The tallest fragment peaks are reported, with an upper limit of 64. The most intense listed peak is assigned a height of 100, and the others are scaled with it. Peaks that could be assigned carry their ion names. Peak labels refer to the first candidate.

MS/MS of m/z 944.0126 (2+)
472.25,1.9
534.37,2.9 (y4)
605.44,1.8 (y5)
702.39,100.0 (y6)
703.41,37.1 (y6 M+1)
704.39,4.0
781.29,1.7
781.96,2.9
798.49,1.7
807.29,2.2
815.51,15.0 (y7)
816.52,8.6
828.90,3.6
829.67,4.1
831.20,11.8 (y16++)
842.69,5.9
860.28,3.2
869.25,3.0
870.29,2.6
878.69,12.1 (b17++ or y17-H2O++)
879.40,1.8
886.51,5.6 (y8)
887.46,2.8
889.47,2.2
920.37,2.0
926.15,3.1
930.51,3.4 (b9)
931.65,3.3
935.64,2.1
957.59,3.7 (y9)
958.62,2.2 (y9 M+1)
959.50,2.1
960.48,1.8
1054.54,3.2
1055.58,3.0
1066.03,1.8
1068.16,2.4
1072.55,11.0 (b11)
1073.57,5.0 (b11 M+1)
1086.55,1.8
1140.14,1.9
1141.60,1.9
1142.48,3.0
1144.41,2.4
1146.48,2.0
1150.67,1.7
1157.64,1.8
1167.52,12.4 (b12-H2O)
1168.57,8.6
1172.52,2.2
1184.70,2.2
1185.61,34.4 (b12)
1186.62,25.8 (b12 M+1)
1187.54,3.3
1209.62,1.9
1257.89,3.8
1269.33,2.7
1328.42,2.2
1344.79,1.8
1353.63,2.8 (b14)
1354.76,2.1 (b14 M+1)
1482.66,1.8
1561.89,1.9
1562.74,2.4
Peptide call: LLVGSC(cam)GQ(deam)NAALPAFRVL (0.90) / LLVGSC(cam)GQN(deam)AALPAFRVL (0.05)
The doubt is over which residue is modified.
Molecular formula: C84H139N23O24S
Error: +1.2 ppm
Stretches of unproven order: V3-N9, F15-L18

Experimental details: Sample origin: Homo sapiens. Recorded for this sample: method: Orbitrap Fusion Lumos, chymotrypsin digest, CID. For digestion, chymotrypsin was used. The experiment used CID for fragmentation. Fragments were measured at unit resolution, so match them within 0.5 m/z.